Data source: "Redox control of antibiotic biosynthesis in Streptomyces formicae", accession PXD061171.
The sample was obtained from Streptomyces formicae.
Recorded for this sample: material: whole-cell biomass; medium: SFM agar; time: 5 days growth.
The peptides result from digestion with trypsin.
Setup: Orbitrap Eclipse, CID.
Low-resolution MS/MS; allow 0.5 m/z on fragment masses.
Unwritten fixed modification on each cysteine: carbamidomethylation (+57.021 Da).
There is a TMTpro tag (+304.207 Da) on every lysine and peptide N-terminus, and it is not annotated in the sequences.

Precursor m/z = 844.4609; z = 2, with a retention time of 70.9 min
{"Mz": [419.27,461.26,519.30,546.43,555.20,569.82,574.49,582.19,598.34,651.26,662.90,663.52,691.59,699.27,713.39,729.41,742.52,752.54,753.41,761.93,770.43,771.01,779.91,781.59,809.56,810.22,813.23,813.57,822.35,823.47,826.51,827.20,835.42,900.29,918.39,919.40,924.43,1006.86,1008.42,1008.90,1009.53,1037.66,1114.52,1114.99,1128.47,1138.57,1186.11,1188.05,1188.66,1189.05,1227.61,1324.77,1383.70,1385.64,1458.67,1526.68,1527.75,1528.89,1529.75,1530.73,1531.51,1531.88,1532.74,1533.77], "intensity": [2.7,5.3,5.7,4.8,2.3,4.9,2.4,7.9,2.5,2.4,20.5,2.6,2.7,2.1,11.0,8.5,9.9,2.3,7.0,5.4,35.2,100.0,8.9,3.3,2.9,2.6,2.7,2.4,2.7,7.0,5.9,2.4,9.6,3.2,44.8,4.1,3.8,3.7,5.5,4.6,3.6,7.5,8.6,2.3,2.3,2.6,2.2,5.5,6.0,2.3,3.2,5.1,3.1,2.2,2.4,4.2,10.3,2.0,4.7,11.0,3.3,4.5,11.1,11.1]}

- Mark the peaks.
  651.26 = y6 | 918.39 = y9 | 1114.52 = y11 | 1227.61 = y12 | 461.26 = b1 | 574.49 = b2 | 770.43 = b4 | 1037.66 = b7 | 1138.57 = b8 | 1324.77 = b10 | 662.90 = b10++ | 713.39 = b11++ | 771.01 = b12++ | 900.29 = y9-H2O | 752.54 = b4-H2O | 753.41 = b4-NH3 | 546.43 = a2 | 742.52 = a4 | 835.42 = precursor-H2O++ | 919.40 = y9 iso1

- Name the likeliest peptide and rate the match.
  1) RIPVPGLTGETDE, 99%

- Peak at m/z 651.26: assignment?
  For m/z 651.26, the assignment is y6: the last 6 residues (TGETDE), charge 1+.

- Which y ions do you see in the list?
  y6, y9, y11 and y12.

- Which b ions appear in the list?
  b1, b2, b4, b7, b8, b10, b11 and b12.

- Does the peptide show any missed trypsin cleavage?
  Yes; the enzyme missed 1, after R1.